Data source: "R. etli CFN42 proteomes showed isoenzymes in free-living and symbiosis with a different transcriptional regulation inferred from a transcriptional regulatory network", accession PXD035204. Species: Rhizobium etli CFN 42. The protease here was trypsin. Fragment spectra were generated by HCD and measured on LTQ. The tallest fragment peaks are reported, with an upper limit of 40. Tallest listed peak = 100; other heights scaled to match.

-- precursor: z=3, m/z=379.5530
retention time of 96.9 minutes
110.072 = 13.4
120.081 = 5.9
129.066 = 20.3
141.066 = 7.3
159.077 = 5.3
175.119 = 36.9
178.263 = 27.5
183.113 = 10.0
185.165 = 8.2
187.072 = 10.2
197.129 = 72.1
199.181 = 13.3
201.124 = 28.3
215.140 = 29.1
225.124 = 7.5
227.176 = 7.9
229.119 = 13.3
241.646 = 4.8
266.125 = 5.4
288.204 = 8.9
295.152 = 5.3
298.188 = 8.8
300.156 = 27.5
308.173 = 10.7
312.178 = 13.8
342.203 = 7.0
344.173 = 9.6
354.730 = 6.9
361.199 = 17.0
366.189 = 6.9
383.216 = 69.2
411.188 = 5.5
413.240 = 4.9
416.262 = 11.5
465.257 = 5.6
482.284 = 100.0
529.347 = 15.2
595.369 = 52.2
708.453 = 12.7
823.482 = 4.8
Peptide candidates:
#1 EIADLLVAHR [very high, 99%]
Molecular formula: C50H85N15O15; Calculated mass: 1135.6350 Da; Mass error: +1.9 ppm; Bonds covered: 7 of 9; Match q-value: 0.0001; Protein: Probable aspartate aminotransferase protein (RHE_PF00273, Q2JZ23); Location: 200-209; Precursor neutral mass: 1135.637 Da
Fragment ions: [(110.072, "immonium H"), (159.077, "AD-CO internal"), (175.119, "y1"), (187.072, "AD internal"), (199.181, "LL-CO internal"), (201.124, "DL-CO internal"), (215.140, "a2"), (225.124, "b2-H2O"), (227.176, "LL internal"), (229.119, "DL internal"), (241.646, "y4++"), (295.152, "y2-NH3"), (298.188, "y5++"), (300.156, "IAD internal"), (308.173, "VAH internal"), (312.178, "y2"), (342.203, "DLL internal"), (354.730, "y6++"), (366.189, "y3-NH3"), (383.216, "y3"), (411.188, "b4-H2O"), (413.240, "IADL internal"), (465.257, "y4-NH3"), (482.284, "y4"), (595.369, "y5"), (708.453, "y6"), (823.482, "y7")]